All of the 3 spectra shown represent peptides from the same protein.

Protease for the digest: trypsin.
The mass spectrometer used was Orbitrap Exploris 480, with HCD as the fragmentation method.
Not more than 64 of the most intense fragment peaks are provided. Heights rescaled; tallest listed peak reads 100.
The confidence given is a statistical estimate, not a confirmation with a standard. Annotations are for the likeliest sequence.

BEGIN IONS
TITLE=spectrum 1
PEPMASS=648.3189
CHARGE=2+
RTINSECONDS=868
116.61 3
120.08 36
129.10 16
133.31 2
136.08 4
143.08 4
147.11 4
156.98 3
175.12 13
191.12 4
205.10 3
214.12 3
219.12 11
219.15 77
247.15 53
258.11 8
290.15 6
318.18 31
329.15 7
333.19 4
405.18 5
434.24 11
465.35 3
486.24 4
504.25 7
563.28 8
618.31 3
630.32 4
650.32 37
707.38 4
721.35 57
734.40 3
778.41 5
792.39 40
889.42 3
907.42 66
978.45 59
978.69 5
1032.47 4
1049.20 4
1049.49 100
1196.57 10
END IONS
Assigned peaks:
120.08	imm. F
143.08	AA internal
175.12	y1
191.12	FA-CO internal
219.12	FA internal
219.15	a2
247.15	b2
258.11	AAD internal
290.15	FAA internal
318.18	b3
329.15	AADA internal
333.19	y3
405.18	FAAD internal
434.24	y4
486.24	b5-H2O
504.25	b5
563.28	y5
650.32	y6
721.35	y7
792.39	y8
889.42	y9-H2O
907.42	y9
978.45	y10
1032.47	b11-H2O
1049.49	y11
1196.57	y12
Putative peptide: VFAADAASETSAR, firm

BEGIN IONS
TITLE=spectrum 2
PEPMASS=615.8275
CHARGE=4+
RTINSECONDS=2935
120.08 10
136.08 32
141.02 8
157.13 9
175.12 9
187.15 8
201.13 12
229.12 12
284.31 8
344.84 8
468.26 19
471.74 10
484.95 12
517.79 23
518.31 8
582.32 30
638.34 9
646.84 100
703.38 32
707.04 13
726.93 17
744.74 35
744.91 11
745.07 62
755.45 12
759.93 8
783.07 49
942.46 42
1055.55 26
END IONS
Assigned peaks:
136.08	imm. Y
175.12	y1
201.13	a2
229.12	b2
468.26	y8^2
471.74	b8^2
517.79	y9^2
582.32	y10^2
638.34	y11-NH3^2
646.84	y11^2
703.38	y12^2
707.04	y18^3
744.74	y19^3
745.07	y19^3+i
759.93	y13^2
783.07	y20^3
942.46	b8
1055.55	b9
Putative peptide: LDLEREADLIEEVGRVYGLDR, firm

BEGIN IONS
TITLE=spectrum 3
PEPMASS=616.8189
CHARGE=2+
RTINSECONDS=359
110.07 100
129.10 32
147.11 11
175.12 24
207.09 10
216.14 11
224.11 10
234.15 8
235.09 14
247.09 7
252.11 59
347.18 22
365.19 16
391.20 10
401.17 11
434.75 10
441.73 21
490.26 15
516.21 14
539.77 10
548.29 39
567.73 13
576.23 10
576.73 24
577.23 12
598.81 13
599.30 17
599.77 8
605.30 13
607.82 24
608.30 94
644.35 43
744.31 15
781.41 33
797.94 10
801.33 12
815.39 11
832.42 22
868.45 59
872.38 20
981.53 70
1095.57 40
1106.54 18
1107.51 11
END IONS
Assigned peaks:
110.07	imm. H
175.12	y1
224.11	a2
235.09	b2-NH3
252.11	b2
347.18	b3-H2O
365.19	b3
391.20	y7^2
539.77	y10-NH3^2
548.29	y10^2
607.82	parent-H2O^2
644.35	y6
781.41	y7
868.45	y8
981.53	y9
1095.57	y10
Putative peptide: HNLSHGNANLR, firm

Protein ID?
Phenylalanine--tRNA ligase beta subunit (pheT, A0A4V0YR52, Solidesulfovibrio carbinolicus).

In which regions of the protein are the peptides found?
LDLEREADLIEEVGRVYGLDR (457-477), HNLSHGNANLR (565-575), VFAADAASETSAR (582-594).

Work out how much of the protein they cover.
45 out of 801 residues (6%).